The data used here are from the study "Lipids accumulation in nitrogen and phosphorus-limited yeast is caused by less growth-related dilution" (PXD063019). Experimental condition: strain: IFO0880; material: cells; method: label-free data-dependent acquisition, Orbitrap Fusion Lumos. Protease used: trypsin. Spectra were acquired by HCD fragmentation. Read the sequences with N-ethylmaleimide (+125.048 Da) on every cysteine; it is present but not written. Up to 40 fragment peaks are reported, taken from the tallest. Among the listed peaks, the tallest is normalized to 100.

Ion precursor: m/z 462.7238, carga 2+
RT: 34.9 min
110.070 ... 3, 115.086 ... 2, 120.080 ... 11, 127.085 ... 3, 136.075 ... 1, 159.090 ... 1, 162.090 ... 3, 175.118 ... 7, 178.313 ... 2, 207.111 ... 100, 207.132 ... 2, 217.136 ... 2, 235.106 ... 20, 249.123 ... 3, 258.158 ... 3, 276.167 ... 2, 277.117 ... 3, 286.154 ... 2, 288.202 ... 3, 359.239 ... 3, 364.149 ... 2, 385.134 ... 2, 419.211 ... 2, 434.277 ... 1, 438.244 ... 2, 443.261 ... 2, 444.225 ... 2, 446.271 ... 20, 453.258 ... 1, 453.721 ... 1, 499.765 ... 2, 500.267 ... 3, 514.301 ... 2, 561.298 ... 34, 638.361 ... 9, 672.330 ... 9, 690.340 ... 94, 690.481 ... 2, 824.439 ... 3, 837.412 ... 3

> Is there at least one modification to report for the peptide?
No reportable modification.

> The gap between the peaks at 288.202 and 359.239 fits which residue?
A gap of 71.037 fits alanine (A), residue mass 71.037.

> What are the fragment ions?
207.111 -> a2, 690.340 -> y6, 561.298 -> y5, 235.106 -> b2, 446.271 -> y4, 120.080 -> F immonium, 672.330 -> y6-H2O, 175.118 -> y1, 249.123 -> internal FE-CO, 288.202 -> y2, 359.239 -> y3, 277.117 -> internal FE, 837.412 -> y7, 419.211 -> y7++, 364.149 -> b3, 453.721 -> parent-H2O++

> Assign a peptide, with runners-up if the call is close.
- SFEDSALR, probability 0.99